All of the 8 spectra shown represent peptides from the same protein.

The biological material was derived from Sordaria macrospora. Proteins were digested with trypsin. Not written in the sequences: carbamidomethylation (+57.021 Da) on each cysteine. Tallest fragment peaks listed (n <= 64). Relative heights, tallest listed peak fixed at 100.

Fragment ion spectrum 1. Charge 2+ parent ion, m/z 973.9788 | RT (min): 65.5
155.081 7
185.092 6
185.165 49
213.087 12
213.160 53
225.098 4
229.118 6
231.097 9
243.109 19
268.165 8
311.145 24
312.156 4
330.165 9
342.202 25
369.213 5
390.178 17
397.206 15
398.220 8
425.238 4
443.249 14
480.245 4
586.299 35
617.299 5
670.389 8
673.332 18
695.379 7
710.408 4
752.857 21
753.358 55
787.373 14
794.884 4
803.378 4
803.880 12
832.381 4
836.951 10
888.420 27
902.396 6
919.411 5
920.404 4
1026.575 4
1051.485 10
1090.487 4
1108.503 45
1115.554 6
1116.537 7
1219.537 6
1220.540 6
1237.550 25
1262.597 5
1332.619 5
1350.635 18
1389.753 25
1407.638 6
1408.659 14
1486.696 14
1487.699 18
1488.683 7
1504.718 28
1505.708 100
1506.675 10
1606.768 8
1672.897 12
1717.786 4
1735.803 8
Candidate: IVETPGLEGYTNSPVFSH - firm
Peak annotations: 155.081 (internal PG); 185.092 (internal SP); 185.165 (a2); 213.087 (internal ET-H2O); 213.160 (b2); 225.098 (y2-H2O); 229.118 (internal VE); 231.097 (internal ET); 243.109 (y2); 268.165 (internal PGL); 312.156 (internal VET-H2O); 330.165 (internal VET); 342.202 (b3); 369.213 (internal TPGL); 390.178 (y3); 397.206 (internal PGLE); 425.238 (b4-H2O); 443.249 (b4); 586.299 (y5); 673.332 (y6); 710.408 (b7); 752.857 (y14 2+); 787.373 (y7); 803.378 (y15 2+); 888.420 (y8); 1051.485 (y9); 1090.487 (y10-H2O); 1108.503 (y10); 1219.537 (y11-H2O); 1220.540 (y11-H2O isotope); 1237.550 (y11); 1332.619 (y12-H2O); 1350.635 (y12); 1486.696 (y14-H2O); 1487.699 (y14-H2O isotope); 1504.718 (y14)

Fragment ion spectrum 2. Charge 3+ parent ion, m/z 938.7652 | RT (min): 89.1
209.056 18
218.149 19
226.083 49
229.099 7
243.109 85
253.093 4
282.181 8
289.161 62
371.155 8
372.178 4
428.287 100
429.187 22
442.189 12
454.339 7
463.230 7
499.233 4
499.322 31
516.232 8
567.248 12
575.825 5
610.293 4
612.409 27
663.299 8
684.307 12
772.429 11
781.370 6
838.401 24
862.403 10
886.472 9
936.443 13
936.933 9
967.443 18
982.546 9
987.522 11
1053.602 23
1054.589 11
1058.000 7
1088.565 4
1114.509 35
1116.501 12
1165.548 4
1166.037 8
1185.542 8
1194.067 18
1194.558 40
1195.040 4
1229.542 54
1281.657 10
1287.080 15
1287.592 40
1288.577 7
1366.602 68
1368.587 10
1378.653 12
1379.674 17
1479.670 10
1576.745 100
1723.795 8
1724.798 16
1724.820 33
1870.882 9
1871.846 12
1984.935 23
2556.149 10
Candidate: NQWGSEELFFPIHDFEGTIYDNR - firm
Peak annotations: 226.083 (b2-NH3); 243.109 (b2); 253.093 (internal HD); 289.161 (y2); 372.178 (internal EEL); 429.187 (b3); 463.230 (internal PIHD); 567.248 (y4); 610.293 (internal PIHDF); 663.299 (y5-NH3); 781.370 (y6); 838.401 (y7); 862.403 (y14 2+); 967.443 (y8); 1114.509 (y9); 1229.542 (y10); 1366.602 (y11); 1479.670 (y12); 1576.745 (y13); 1723.795 (y14); 1724.798 (y14 isotope); 1870.882 (y15)

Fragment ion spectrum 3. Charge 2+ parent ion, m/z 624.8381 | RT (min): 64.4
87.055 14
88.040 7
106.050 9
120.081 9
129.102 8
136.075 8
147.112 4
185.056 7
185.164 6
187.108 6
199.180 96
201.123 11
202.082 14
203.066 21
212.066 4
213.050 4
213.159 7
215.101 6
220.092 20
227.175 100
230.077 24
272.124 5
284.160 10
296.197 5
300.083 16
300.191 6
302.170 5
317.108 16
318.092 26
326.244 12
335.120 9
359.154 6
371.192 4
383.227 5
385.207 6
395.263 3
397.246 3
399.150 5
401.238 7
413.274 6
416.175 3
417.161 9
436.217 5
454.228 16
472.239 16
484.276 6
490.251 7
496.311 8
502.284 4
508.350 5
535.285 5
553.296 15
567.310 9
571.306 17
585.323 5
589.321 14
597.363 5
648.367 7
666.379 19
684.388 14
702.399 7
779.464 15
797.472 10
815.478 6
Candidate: LLVSTTSLVDNS - firm
Peak annotations: 87.055 (imm N); 88.040 (y1-H2O); 106.050 (y1); 185.164 (internal LV-CO); 187.108 (internal VS); 199.180 (a2); 201.123 (internal SL); 202.082 (y2-H2O); 203.066 (y2-NH3); 213.159 (internal LV); 215.101 (internal VD); 220.092 (y2); 227.175 (b2); 230.077 (internal DN); 284.160 (internal TSL-H2O); 300.191 (internal LVS); 302.170 (internal TSL); 317.108 (y3-H2O); 318.092 (y3-NH3); 326.244 (b3); 335.120 (y3); 395.263 (b4-H2O); 401.238 (internal LVST); 413.274 (b4); 416.175 (y4-H2O); 417.161 (y4-NH3); 496.311 (b5-H2O); 597.363 (b6-H2O); 684.388 (b7-H2O); 702.399 (b7); 797.472 (b8-H2O); 815.478 (b8)

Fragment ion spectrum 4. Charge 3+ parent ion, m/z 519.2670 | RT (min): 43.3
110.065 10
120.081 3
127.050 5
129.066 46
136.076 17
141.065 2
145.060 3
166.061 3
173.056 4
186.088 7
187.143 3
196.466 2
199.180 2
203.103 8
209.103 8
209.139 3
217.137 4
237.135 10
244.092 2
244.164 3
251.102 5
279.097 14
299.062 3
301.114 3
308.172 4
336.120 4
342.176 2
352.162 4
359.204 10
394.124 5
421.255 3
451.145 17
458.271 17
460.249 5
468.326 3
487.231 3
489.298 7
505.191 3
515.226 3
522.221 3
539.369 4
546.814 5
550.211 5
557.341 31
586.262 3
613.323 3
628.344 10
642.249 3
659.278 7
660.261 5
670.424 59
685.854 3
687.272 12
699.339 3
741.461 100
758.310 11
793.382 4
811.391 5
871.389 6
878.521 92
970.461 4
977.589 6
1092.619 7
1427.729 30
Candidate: GAGDYDVHALVVRPS - firm
Peak annotations: 129.066 (b2); 136.076 (imm Y); 145.060 (internal GD-CO); 173.056 (internal GD); 186.088 (b3); 203.103 (y2); 209.103 (internal HA); 209.139 (internal VH-CO); 237.135 (internal VH); 244.092 (internal AGD); 251.102 (internal DY-CO); 279.097 (internal DY); 301.114 (b4); 308.172 (internal VHA); 336.120 (internal GDY); 342.176 (y3-NH3); 352.162 (internal DVH); 359.204 (y3); 394.124 (internal DYD); 421.255 (internal VHAL); 451.145 (internal GDYD); 458.271 (y4); 468.326 (internal LVVR); 489.298 (y9 2+); 515.226 (internal YDVH); 546.814 (y10 2+); 557.341 (y5); 628.344 (y11 2+); 660.261 (b7-H2O); 670.424 (y6); 685.854 (y12 2+); 741.461 (y7); 878.521 (y8); 977.589 (y9); 1092.619 (y10); 1427.729 (y13)

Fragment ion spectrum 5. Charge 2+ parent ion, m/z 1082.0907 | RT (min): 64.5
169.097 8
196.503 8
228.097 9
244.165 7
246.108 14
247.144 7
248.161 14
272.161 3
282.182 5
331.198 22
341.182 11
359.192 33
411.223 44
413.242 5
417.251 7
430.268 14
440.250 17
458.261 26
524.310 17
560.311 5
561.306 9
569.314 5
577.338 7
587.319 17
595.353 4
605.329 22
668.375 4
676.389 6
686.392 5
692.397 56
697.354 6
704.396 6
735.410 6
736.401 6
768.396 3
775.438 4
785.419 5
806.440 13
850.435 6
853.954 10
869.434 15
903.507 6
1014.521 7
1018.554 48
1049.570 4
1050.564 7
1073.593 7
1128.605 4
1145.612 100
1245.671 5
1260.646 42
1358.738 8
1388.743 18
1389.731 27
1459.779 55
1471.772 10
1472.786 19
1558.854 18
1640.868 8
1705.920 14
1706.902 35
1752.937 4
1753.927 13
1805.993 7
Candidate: STGLVFVAKDPELNPAIYTK - firm
Peak annotations: 169.097 (internal PA); 228.097 (b3-H2O); 246.108 (b3); 247.144 (internal VF); 248.161 (y2); 272.161 (internal TGL); 282.182 (internal PAI); 331.198 (a4); 341.182 (b4-H2O); 359.192 (b4); 411.223 (y3); 417.251 (internal GLVF); 430.268 (a5); 440.250 (b5-H2O); 458.261 (b5); 524.310 (y4); 577.338 (y5-H2O); 587.319 (b6-H2O); 595.353 (y5); 605.329 (b6); 686.392 (b7-H2O); 692.397 (y6); 704.396 (b7); 736.401 (b14 2+); 775.438 (b8); 806.440 (y7); 1018.554 (b10); 1128.605 (y10-NH3); 1145.612 (y10); 1260.646 (y11); 1388.743 (y12); 1459.779 (y13); 1471.772 (b14); 1558.854 (y14); 1705.920 (y15); 1752.937 (b17)

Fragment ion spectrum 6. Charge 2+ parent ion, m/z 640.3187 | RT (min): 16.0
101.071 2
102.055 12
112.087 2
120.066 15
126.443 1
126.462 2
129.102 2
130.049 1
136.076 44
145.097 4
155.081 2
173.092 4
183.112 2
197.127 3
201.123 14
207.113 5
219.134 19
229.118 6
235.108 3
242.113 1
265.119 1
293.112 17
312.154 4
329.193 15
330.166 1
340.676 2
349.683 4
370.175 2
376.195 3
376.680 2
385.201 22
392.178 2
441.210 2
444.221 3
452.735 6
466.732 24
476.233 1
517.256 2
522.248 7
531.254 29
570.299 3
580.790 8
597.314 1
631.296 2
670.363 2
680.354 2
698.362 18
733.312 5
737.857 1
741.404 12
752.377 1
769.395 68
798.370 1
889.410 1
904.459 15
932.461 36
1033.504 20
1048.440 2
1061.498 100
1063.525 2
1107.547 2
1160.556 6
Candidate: TARPGSQAYEVT - firm
Peak annotations: 101.071 (imm Q); 102.055 (y1-H2O); 112.087 (imm R-NH3); 120.066 (y1); 136.076 (imm Y); 145.097 (a2); 155.081 (b2-H2O); 173.092 (b2); 201.123 (y2-H2O); 207.113 (internal AY-CO); 219.134 (y2); 229.118 (internal EV); 235.108 (internal AY); 242.113 (internal PGS); 265.119 (internal YE-CO); 293.112 (internal YE); 329.193 (b3); 330.166 (y3-H2O); 340.676 (b7-H2O 2+); 349.683 (b7 2+); 370.175 (internal PGSQ); 376.195 (b8-H2O 2+); 385.201 (b8 2+); 392.178 (internal YEV); 441.210 (internal PGSQA); 466.732 (b9 2+); 522.248 (b10-H2O 2+); 531.254 (b10 2+); 570.299 (b6); 580.790 (b11 2+); 670.363 (a7); 680.354 (b7-H2O); 698.362 (b7); 741.404 (a8); 752.377 (b8-NH3); 769.395 (b8); 904.459 (a9); 932.461 (b9); 1033.504 (a10); 1061.498 (b10); 1107.547 (y10); 1160.556 (b11)

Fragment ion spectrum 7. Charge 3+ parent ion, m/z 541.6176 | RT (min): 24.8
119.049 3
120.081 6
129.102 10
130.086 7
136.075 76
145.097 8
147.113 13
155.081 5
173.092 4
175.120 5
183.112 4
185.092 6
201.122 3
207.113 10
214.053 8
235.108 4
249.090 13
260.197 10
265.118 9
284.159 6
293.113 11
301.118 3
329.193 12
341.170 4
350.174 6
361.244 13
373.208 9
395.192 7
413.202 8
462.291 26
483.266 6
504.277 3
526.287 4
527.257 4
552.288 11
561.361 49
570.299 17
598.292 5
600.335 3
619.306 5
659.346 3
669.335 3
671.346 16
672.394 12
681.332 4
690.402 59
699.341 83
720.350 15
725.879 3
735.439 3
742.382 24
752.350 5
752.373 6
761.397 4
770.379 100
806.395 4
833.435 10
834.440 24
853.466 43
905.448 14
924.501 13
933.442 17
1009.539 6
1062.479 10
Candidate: TARPGSQ[+0.9840]AYEVTTIK - firm
Peak annotations: 129.102 (y1-H2O); 130.086 (y1-NH3); 136.075 (imm Y); 145.097 (a2); 147.113 (y1); 155.081 (b2-H2O); 173.092 (b2); 183.112 (internal VT-H2O); 201.122 (internal VT); 207.113 (internal AY-CO); 235.108 (internal AY); 260.197 (y2); 265.118 (internal YE-CO); 293.113 (internal YE); 329.193 (b3); 341.170 (b7-H2O 2+); 350.174 (b7 2+); 361.244 (y3); 462.291 (y4); 483.266 (b5); 552.288 (b6-H2O); 561.361 (y5); 570.299 (b6); 671.346 (a7); 672.394 (y6-H2O); 681.332 (b7-H2O); 690.402 (y6); 699.341 (b7); 725.879 (y13 2+); 742.382 (a8); 752.373 (b8-H2O); 761.397 (y14 2+); 770.379 (b8); 853.466 (y7); 905.448 (a9); 924.501 (y8); 933.442 (b9); 1062.479 (b10)

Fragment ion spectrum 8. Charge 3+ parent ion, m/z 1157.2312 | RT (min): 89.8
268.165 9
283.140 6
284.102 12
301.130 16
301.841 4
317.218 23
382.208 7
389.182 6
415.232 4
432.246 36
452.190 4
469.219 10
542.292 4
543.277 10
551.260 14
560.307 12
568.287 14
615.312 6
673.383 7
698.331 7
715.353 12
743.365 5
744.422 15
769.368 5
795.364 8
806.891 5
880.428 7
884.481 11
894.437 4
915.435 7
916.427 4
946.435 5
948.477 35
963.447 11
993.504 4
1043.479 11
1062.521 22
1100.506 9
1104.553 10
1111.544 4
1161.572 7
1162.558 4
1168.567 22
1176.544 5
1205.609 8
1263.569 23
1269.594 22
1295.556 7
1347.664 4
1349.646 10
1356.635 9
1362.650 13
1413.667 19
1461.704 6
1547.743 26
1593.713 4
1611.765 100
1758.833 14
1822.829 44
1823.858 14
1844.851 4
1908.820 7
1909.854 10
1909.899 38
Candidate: WNPAVFAEQGYVVVSPNPTGSTGYGM[+15.9949]ALQN[+0.9840]GIK - firm
Peak annotations: 268.165 (internal PAV); 283.140 (internal NPA); 284.102 (b2-NH3); 301.130 (b2); 317.218 (y3); 382.208 (internal NPAV); 389.182 (internal GM[+15.9949]AL); 415.232 (internal PAVF); 432.246 (y4); 452.190 (b4-NH3); 469.219 (b4); 543.277 (y5-NH3); 551.260 (b5-NH3); 560.307 (y5); 568.287 (b5); 615.312 (internal PAVFAE); 673.383 (y6); 698.331 (b6-NH3); 715.353 (b6); 744.422 (y7); 769.368 (b7-NH3); 884.481 (y9-CH4SO); 915.435 (b8); 946.435 (y19-H2O 2+); 948.477 (y9); 1043.479 (b9); 1100.506 (b10); 1111.544 (y10); 1168.567 (y11); 1205.609 (y12-CH4SO); 1263.569 (b11); 1269.594 (y12); 1356.635 (y13); 1362.650 (b12); 1413.667 (y14); 1461.704 (b13); 1611.765 (y16); 1822.829 (y18); 1909.899 (y19)

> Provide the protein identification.
Dipeptidyl-peptidase V (SMACR_04565, A0A8S9A5Q7).

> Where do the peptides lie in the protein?
TARPGSQAYEVT (135-146), TARPGSQAYEVTTIK (135-149), STGLVFVAKDPELNPAIYTK (259-278), IVETPGLEGYTNSPVFSH (299-316), LLVSTTSLVDNS (430-441), GAGDYDVHALVVRPS (480-494), WNPAVFAEQGYVVVSPNPTGSTGYGMALQNGIK (524-556), NQWGSEELFFPIHDFEGTIYDNR (624-646).

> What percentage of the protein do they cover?
136 of 752 residues, which is 18%.